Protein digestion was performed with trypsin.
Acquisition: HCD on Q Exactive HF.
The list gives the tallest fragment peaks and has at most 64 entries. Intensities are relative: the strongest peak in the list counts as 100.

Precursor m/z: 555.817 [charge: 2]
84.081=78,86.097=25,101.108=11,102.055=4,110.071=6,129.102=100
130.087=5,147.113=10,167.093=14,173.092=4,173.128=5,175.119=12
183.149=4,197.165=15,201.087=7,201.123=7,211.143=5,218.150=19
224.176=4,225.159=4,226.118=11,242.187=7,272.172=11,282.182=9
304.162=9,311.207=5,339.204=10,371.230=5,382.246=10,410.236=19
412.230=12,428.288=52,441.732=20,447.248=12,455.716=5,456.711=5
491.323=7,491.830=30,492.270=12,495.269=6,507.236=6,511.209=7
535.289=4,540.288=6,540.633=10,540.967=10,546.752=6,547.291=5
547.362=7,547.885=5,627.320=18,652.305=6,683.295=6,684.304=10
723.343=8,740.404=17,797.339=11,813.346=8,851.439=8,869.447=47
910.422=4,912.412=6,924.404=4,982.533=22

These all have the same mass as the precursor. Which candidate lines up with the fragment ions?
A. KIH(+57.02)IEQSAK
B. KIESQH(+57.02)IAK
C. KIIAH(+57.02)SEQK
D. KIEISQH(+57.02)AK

Option D: KIEISQH(+57.02)AK. b and y ions that find a matching peak: 6 for A, 8 for B, 4 for C and 11 for D.

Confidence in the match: 90%
Labelled peaks: 84.081 [immonium K-NH3] | 86.097 [immonium L/I] | 101.108 [a1] | 102.055 [immonium E] | 110.071 [immonium H] | 129.102 [y1-H2O] | 130.087 [y1-NH3] | 147.113 [y1] | 201.123 [y2-NH3] | 218.150 [y2] | 224.176 [b2-H2O] | 225.159 [b2-NH3] | 242.187 [b2] | 371.230 [b3] | 412.230 [y3] | 447.248 [b7 2+] | 540.288 [y4] | 627.320 [y5] | 740.404 [y6] | 851.439 [y7-H2O] | 869.447 [y7] | 982.533 [y8]